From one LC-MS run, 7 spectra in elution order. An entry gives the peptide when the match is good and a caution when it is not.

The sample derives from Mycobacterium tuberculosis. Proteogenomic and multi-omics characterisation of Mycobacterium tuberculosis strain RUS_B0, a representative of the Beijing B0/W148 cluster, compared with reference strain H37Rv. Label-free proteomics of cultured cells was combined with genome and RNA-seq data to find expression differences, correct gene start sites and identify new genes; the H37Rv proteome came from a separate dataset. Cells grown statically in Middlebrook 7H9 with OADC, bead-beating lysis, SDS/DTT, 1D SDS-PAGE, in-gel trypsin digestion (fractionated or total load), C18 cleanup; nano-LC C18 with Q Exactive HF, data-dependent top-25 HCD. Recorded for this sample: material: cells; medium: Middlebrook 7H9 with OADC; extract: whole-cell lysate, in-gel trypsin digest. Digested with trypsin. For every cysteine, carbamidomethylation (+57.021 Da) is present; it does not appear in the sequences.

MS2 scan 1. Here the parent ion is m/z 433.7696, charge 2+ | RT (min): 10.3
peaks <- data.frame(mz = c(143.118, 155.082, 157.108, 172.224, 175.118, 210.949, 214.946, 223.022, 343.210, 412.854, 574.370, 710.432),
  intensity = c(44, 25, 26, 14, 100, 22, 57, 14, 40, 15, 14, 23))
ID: RLTHALR 60%
Assignments:
  175.118 y1+
  157.108 y1-H2O+
  710.432 y6+

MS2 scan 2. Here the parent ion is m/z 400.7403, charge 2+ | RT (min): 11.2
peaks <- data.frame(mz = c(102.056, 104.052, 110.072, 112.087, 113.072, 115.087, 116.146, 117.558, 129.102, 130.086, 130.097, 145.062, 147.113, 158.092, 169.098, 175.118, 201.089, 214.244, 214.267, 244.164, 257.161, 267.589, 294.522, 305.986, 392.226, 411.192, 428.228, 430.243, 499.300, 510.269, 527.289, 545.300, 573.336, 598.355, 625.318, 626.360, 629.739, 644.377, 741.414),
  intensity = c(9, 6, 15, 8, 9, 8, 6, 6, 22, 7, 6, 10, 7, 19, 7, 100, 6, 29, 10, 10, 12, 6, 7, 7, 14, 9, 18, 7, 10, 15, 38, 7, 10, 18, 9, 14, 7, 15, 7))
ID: RAEAVVR 80%
Assignments:
  175.118 y1+
  527.289 b5+
  158.092 y1-NH3+
  428.228 b4+
  510.269 b5-NH3+
  644.377 y6+
  392.226 prec-NH3++
  626.360 b6+
  257.161 y2-NH3+
  499.300 a5+
  573.336 y5+
  411.192 b4-NH3+
  102.056 E immonium
  112.087 R-NH3 immonium

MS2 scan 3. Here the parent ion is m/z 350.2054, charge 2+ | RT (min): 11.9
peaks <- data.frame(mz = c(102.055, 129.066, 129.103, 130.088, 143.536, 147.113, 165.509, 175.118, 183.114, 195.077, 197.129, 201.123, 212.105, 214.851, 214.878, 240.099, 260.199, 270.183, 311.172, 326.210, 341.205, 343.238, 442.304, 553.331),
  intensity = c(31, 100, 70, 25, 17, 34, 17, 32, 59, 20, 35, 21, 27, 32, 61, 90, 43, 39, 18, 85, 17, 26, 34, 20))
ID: none found

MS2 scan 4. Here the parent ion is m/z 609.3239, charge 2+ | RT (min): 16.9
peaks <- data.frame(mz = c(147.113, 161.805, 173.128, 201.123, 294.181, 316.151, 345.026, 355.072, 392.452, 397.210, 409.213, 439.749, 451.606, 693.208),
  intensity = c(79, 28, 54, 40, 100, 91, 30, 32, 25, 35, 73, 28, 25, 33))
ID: no confident match

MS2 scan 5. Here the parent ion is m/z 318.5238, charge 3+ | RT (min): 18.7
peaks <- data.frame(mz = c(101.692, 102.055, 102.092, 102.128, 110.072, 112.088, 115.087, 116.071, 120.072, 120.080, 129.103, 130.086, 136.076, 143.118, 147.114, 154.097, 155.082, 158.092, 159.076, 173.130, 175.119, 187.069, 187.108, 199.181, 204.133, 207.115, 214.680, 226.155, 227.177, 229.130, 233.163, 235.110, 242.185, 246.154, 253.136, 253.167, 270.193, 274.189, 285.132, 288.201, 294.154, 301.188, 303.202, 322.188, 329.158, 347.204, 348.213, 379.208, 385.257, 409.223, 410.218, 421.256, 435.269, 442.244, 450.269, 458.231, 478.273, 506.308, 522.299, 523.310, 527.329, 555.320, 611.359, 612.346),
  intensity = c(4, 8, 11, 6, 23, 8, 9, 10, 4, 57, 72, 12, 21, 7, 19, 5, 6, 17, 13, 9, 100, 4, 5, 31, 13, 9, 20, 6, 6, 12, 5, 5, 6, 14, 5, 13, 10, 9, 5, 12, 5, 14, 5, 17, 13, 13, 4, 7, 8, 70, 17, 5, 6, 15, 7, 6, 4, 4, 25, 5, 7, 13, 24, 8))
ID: unknown

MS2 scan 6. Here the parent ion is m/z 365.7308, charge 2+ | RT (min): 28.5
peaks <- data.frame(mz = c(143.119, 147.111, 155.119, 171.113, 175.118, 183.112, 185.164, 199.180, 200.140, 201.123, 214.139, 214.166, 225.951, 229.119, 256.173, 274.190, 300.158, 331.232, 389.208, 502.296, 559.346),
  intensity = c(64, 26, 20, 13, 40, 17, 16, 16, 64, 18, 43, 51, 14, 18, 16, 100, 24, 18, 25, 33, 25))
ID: not identified

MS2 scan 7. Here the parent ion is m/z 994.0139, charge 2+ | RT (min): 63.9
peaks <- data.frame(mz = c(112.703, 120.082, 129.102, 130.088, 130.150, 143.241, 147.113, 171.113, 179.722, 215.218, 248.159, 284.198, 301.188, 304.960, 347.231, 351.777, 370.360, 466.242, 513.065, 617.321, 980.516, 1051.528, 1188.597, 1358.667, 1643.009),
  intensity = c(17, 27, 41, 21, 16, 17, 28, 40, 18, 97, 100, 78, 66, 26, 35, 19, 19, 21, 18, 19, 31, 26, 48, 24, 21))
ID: GLLAGESGIHALEDEFVTK as its M+1 isotope 90%
Assignments:
  248.159 y2+
  284.198 b3+
  1188.597 y10+
  129.102 y1-H2O+
  171.113 b2+
  347.231 y3+
  147.113 y1+
  120.082 F immonium
  1051.528 y9+
  130.088 y1-NH3+